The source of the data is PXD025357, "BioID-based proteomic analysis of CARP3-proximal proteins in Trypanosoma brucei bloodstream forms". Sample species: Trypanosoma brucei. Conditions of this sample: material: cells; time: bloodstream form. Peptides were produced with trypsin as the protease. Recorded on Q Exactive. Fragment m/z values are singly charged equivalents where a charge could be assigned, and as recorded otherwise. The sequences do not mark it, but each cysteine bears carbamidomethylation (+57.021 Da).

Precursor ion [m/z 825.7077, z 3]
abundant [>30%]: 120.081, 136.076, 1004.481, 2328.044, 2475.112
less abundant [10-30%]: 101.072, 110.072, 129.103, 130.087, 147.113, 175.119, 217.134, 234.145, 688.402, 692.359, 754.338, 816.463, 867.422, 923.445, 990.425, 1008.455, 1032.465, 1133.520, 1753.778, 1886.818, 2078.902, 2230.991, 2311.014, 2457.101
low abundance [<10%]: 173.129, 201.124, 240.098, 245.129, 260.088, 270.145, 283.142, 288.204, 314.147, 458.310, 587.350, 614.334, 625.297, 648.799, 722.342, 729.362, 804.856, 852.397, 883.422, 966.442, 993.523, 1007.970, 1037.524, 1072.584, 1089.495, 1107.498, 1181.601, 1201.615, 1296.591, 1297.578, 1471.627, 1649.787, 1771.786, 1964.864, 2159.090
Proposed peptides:
  FPSEKDQEAFYEHLENNYSK (99%)
Modified residues: none; Molecular formula: C111H155N27O38; Theoretical neutral mass: 2474.1026 Da; Error: -0.6 ppm; Bond coverage: 16 of 19; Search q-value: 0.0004; Source protein: Amidinotransferase (Tb04.2L9.440, Q581V1); Residues: 246-265; Organism: Trypanosoma brucei; Residues the ladder does not order: S3-E4, Q7-A9
Assignments:
101.072,immonium Q
110.072,immonium H
120.081,immonium F
129.103,y1-H2O
130.087,y1-NH3
136.076,immonium Y
147.113,y1
217.134,a2
234.145,y2
245.129,b2
314.147,b3-H2O
625.297,y5
648.799,y10++
722.342,y11++
754.338,y6
804.856,b13++
852.397,b14-H2O++
867.422,y7
1004.481,y8
1007.970,y16++
1032.465,b9
1107.498,y18-NH3++
1133.520,y9
1296.591,y10
1471.627,b12
1753.778,y14-H2O
1771.786,y14
1886.818,y15
1964.864,b16
2078.902,b17
2230.991,y18
2311.014,b19-H2O
2328.044,y19
2475.112,precursor